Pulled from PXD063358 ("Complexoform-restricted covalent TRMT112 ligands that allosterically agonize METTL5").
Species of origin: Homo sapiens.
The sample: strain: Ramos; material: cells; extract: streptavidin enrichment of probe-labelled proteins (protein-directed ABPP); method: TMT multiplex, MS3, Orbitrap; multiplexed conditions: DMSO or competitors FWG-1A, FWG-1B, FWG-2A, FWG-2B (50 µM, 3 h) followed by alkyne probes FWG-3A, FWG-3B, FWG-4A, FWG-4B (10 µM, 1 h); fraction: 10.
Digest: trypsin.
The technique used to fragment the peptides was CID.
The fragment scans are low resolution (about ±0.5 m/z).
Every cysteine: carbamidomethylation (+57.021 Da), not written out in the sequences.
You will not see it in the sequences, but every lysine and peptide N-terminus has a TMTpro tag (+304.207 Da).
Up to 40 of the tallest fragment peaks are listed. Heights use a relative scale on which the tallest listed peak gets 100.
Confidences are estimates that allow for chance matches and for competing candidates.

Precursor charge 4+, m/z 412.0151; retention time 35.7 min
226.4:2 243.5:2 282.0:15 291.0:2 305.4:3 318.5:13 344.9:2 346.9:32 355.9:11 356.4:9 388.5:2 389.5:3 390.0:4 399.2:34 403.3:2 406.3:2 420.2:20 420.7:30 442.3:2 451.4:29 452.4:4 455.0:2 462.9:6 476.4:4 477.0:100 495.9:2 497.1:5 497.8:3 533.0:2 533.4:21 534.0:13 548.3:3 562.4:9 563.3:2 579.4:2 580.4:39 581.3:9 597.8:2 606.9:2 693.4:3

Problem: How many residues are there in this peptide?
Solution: Peptide length = 8 residues.

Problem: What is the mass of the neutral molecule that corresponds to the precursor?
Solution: 1644.031 Da [(m/z − 1.00728) × 4].

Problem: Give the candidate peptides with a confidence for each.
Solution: RLQHLLEK - 0.90

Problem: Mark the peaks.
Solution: 226.4 [y1++] | 318.5 [b5+++] | 355.9 [b6+++] | 399.2 [b7+++] | 420.7 [b4++] | 451.4 [y1] | 452.4 [y1 13C] | 477.0 [b5++] | 533.4 [b6++] | 562.4 [y2-H2O] | 563.3 [y2-H2O 13C] | 580.4 [y2] | 581.3 [y2 13C] | 597.8 [b7++] | 693.4 [y3]

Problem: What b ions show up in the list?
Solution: b4, b5, b6 and b7.

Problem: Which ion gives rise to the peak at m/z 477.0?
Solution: The signal at m/z 477.0 is annotated b5++: the first 5 residues (RLQHL), charge 2+.

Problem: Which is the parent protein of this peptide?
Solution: Lymphoid-specific helicase (HELLS, Q9NRZ9), residues 67 to 74.